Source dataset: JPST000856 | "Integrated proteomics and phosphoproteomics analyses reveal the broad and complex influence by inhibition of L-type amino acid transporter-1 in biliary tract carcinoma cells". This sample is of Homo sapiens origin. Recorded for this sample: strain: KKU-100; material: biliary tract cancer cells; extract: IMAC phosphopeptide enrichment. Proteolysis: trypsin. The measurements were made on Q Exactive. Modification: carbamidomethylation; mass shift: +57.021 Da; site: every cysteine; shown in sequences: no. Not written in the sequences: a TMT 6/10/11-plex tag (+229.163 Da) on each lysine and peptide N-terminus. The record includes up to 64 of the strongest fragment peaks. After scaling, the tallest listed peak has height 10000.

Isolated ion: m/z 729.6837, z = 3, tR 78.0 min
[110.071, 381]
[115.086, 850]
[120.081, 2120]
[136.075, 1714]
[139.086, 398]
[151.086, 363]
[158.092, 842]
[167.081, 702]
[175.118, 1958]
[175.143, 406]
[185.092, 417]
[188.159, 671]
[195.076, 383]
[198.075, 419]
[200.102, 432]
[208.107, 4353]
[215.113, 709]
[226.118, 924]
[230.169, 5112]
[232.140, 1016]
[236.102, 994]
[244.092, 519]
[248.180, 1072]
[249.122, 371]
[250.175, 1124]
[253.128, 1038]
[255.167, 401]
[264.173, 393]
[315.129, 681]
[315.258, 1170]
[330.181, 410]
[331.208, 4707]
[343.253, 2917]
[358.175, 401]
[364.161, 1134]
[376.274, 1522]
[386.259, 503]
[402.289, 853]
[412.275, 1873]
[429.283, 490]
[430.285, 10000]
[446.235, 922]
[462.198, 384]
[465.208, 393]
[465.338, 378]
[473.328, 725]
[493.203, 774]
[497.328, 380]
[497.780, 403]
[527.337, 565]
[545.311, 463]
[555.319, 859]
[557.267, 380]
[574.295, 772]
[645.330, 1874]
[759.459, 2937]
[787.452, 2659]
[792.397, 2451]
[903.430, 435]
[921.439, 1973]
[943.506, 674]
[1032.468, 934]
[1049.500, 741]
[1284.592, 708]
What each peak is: 175.118 y1, 232.140 y2, 331.208 y3, 446.235 y4, 574.295 y5, 645.330 y6, 792.397 y7, 921.439 y8, 1049.500 y9, 343.253 b1, 430.285 b2, 527.337 b3, 787.452 b5, 158.092 y1-NH3, 215.113 y2-NH3, 557.267 y5-NH3, 903.430 y8-H2O, 1032.468 y9-NH3, 412.275 b2-H2O, 943.506 b7-H3PO4, 315.258 a1, 402.289 a2, 759.459 a5, 167.081 int SP-H2O, 185.092 int SP, 200.102 int AQ, 226.118 int PQ, 244.092 int QD, 315.129 int AQD, 358.175 int PPY, 462.198 int FAQD, 120.081 immonium F, 136.075 immonium Y, 230.169 tag ion
Candidates:
1. LSPPYSS(ph)PQEFAQDVGR (0.80)
2. LSPPYS(ph)SPQEFAQDVGR (0.20)
From protein: Transcription intermediary factor 1-beta (TRIM28, Q13263) | Protein's organism: Homo sapiens | Neutral mass: 2186.029 Da